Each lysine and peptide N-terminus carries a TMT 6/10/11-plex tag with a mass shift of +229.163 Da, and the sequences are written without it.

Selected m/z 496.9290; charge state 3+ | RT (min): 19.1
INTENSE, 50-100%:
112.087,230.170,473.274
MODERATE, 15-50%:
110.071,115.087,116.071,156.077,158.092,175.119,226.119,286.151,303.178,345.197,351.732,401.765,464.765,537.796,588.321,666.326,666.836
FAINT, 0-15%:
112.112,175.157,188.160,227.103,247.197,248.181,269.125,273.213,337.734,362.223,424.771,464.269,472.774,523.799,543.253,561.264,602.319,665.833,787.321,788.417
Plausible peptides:
1. DKQ(-nh3)DEEQR	55%
2. DKQDEEQ(-nh3)R	20%
3. none of these	25%
Precursor neutral mass: 1487.765 Da
Assignments (best match):
tag ion	230.170
R-NH3 immonium	112.087
y1-NH3	158.092
y1	175.119
b1	345.197
y2	303.178
y2-NH3	286.151
b4 2+	464.765
b2 2+	351.732
y4-H2O	543.253
y4	561.264
y6	787.321

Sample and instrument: Sample: Homo sapiens. Sample conditions: strain: HUDEP2; material: cells; mixed conditions: wild type and HBB knockout. Enzymatic digestion was performed using trypsin. Tandem mass spectra were obtained on LTQ Orbitrap by means of HCD fragmentation.